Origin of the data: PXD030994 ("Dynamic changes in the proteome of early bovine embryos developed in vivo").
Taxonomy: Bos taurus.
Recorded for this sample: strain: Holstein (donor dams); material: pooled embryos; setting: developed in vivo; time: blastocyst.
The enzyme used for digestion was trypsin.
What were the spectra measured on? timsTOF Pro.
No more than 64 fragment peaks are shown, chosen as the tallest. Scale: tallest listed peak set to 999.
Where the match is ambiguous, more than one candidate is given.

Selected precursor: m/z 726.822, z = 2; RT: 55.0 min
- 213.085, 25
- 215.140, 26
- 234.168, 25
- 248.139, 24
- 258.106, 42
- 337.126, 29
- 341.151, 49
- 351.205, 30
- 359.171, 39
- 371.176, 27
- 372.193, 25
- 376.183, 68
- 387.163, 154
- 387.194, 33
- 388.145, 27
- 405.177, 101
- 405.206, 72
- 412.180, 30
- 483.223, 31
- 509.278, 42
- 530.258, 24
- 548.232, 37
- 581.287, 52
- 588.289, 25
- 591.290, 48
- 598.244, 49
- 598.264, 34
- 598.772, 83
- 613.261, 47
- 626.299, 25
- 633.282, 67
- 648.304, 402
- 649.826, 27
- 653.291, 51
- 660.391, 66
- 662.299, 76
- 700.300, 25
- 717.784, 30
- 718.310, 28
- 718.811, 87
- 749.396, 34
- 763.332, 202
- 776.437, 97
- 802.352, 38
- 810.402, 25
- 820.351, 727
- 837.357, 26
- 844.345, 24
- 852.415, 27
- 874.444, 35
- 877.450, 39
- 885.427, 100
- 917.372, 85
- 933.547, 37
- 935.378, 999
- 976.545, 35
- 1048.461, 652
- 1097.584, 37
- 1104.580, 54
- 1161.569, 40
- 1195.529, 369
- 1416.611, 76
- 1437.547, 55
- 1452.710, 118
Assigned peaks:
| m/z | ion |
|---|---|
| 405.206 | y3 |
| 591.290 | y4 |
| 648.304 | y5 |
| 763.332 | y6 |
| 820.351 | y7 |
| 935.378 | y8 |
| 1048.461 | y9 |
| 1195.529 | y10 |
| 598.264 | y10 2+ |
| 662.299 | y11 2+ |
| 258.106 | b2 |
| 405.177 | b3 |
| 633.282 | b5 |
| 387.194 | y3-H2O |
| 917.372 | y8-H2O |
| 653.291 | y11-H2O 2+ |
| 387.163 | b3-H2O |
| 388.145 | b3-NH3 |
| 844.345 | b8-H2O |
| 718.310 | precursor-NH3 2+ |
| 376.183 | int. FLD |
Candidate: EQFLDGDGWTER, confident
Modified residues: none | Formula: C63H89N17O23 | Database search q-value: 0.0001 | From protein: Calreticulin (CALR, P52193) | Protein positions: 25-36 | Organism: Bos taurus | Neutral mass: 1451.629 Da | Order not fixed by the main ion series: T10-R12